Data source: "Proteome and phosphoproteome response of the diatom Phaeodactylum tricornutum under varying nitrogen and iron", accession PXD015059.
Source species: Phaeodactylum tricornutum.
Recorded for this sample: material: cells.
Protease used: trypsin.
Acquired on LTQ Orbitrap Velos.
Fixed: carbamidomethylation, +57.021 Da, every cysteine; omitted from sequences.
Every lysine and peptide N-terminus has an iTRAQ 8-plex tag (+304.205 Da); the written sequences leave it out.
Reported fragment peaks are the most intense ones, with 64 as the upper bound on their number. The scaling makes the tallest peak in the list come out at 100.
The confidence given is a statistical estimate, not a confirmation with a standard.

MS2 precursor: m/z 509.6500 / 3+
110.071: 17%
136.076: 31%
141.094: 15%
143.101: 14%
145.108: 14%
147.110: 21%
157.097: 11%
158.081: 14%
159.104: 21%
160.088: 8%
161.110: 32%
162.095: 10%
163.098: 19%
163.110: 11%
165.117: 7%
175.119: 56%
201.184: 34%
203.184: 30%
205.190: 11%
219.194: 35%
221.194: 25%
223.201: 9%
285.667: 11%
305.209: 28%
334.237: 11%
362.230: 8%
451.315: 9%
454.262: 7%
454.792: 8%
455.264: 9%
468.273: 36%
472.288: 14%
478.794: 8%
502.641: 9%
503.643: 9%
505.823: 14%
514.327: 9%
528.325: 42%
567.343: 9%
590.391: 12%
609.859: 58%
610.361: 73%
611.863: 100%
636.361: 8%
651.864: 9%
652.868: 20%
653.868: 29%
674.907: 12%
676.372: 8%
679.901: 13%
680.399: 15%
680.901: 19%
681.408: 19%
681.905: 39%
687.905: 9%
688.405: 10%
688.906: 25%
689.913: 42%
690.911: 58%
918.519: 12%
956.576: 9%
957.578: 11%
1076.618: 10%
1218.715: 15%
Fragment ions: 175.119 -> y1, 528.325 -> b5++, 472.288 -> y4, 334.237 -> a1, 503.643 -> parent-H2O+++, 455.264 -> y4-NH3, 454.792 -> b4++, 676.372 -> y6, 362.230 -> b1
Ranked matches:
1. GGKGFPLSR (prob. 90%)
Modified residues: only the fixed ones
Theoretical neutral mass: 1525.9190 Da
Share of listed intensity explained: 13%
Bonds covered: 5 of 8
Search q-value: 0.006
Source protein: Coatomer subunit delta (COPdelta, B7GAY9)
Protein positions: 351-359
Observed mass: 1525.928 Da
Order taken from the database: G2-K3, P6-S8